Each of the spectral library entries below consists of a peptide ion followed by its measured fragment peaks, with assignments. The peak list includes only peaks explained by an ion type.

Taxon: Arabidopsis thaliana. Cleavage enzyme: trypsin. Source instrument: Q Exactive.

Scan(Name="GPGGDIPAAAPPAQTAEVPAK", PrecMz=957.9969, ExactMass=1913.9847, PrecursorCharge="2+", mz=np.array([1418.760, 1108.595, 366.140, 497.232, 1179.630, 327.132, 315.202, 807.398, 469.240, 384.151, 479.224, 1250.676, 554.803, 311.171, 709.885, 736.361, 1600.785, 1011.550, 1321.703, 212.103, 240.133, 394.208, 414.270, 779.401, 566.292, 1531.830, 789.382, 665.326, 169.097]), i=np.array([100, 84, 28, 24, 20, 19, 18, 17, 16, 16, 10, 7, 7, 7, 6, 6, 6, 5, 5, 5, 5, 4, 4, 4, 4, 4, 3, 3, 3]), assignment=["y(15)", "y(11)", "b(5)-H2O", "b(6)", "y(12)", "int. PGGD", "y(3)", "b(10)", "a(6)", "b(5)", "b(6)-H2O", "y(13)", "y(11)(2+)", "int. PAAA", "y(15)(2+)", "b(9)", "b(18)", "y(10)", "y(14)", "b(3)", "int. PAA", "int. PPAQ", "y(4)", "a(10)", "int. PPAQTA", "y(16)", "b(10)-H2O", "b(8)", "int. PA"])
Assignment confidence: near certain, 98%

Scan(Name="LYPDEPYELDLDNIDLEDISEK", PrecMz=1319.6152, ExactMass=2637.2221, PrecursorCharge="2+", mz=np.array([1181.540, 1518.714, 342.131, 1631.800, 1010.980, 1290.599, 1403.678, 1175.577, 363.186, 948.449, 1760.830, 833.423, 213.087, 731.282, 591.299, 618.277, 1172.536, 476.271, 390.164, 1061.535, 249.159, 720.338, 1923.900, 503.246, 277.154, 590.281, 602.245]), i=np.array([100, 42, 33, 30, 27, 24, 22, 21, 20, 20, 18, 15, 13, 13, 13, 13, 12, 10, 9, 9, 9, 8, 7, 6, 5, 5, 5]), assignment=["y(20)(2+)", "y(13)", "int. PDE", "y(14)", "y(17)(2+)", "y(11)", "y(12)", "y(10)", "y(3)", "y(8)", "y(15)", "y(7)", "int. PD", "int. PDEPYE", "y(5)", "b(5)", "y(20)-H2O(2+)", "y(4)", "int. EPY", "y(9)", "a(2)", "y(6)", "y(16)", "int. PYEL", "b(2)", "a(5)", "int. PDEPY"])
Assignment confidence: near certain, 99%